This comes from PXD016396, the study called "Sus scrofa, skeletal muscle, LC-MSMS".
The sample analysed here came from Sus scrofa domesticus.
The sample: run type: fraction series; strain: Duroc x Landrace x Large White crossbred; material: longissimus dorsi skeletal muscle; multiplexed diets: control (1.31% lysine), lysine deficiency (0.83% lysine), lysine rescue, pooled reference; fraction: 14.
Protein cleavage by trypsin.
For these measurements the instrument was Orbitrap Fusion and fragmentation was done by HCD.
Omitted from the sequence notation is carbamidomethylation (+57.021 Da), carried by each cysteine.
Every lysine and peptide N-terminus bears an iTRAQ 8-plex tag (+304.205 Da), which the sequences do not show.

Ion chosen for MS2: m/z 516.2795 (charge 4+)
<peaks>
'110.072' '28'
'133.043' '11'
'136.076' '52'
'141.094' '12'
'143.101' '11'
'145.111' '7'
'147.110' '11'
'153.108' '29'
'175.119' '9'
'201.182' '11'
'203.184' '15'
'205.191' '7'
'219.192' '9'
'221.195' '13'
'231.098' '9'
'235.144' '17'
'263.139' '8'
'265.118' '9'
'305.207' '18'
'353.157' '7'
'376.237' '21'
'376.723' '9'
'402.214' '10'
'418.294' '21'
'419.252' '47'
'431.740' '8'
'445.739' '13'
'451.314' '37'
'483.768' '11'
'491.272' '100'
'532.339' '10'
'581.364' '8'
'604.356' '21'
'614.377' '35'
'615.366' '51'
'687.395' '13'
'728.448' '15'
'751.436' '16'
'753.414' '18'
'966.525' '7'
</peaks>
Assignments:
491.272 b2+
136.076 imm(Y)
451.314 y1+
614.377 y2+
110.072 imm(H)
604.356 b3+
235.144 internal YV-CO
751.436 y3+
687.395 b4-H2O+
483.768 y5++
231.098 internal TE
263.139 internal YV
431.740 y4-NH3++
966.525 y5+
353.157 internal SQH
Putative peptide: ADLTEYVSQHYK (confident, 99%)
Calculated monoisotopic mass: 2061.0992 Da; Error: -5.0 ppm; Bond coverage: 6 of 11; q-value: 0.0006; Organism: Sus scrofa; Precursor neutral mass: 2061.089 Da; Residues the ladder does not order: A1-D2, T4-V7, S8-Q9